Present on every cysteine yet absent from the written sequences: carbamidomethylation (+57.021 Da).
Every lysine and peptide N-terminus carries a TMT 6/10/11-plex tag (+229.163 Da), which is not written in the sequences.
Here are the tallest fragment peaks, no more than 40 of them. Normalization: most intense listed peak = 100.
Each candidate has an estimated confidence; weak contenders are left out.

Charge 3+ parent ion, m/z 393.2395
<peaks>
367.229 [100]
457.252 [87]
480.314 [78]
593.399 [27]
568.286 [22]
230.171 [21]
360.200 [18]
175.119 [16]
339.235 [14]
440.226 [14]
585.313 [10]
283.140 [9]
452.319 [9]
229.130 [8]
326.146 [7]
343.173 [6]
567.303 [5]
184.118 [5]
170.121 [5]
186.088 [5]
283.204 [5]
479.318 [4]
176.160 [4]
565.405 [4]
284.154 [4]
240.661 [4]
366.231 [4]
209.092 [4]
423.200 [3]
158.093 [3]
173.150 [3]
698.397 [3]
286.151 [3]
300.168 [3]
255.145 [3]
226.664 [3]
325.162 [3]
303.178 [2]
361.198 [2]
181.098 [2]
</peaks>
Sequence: HLLQPGQR
Est. probability: 99%
Modified residues: only the fixed ones
Chemical formula: C49[13C]4H89N16[15N]O13
Monoisotopic mass: 1176.6930 Da
Mass error: +3.1 ppm
Bond coverage: 7 of 7
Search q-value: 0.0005
Protein match: Nucleotide-diphospho-sugar transferase domain-containing protein (CHLRE_12g493750v5, A0A2K3D1U5)
Position in protein: 456-463
Protein's organism: Chlamydomonas reinhardtii
Observed mass: 1176.697 Da
Order not fixed by the main ion series: none
Peak labels: 158.09 -> y(1)-NH3, 175.12 -> y(1), 184.12 -> b(1)++, 186.09 -> int(GQ), 229.13 -> y(4)++, 230.17 -> tag ion, 240.66 -> b(2)++, 283.14 -> int(QPG), 286.15 -> y(2)-NH3, 303.18 -> y(2), 339.24 -> a(1), 343.17 -> y(3)-NH3, 360.20 -> y(3), 367.23 -> b(1), 440.23 -> y(4)-NH3, 452.32 -> a(2), 457.25 -> y(4), 480.31 -> b(2), 565.41 -> a(3), 568.29 -> y(5)-NH3, 585.31 -> y(5), 593.40 -> b(3), 698.40 -> y(6)

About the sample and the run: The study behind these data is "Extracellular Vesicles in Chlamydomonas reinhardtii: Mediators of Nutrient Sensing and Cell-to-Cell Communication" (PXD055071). The sample derives from Chlamydomonas reinhardtii. Sample conditions: material: extracellular vesicles from culture medium. Digestion enzyme: trypsin. Mass spectrometer Orbitrap Fusion, fragmentation HCD.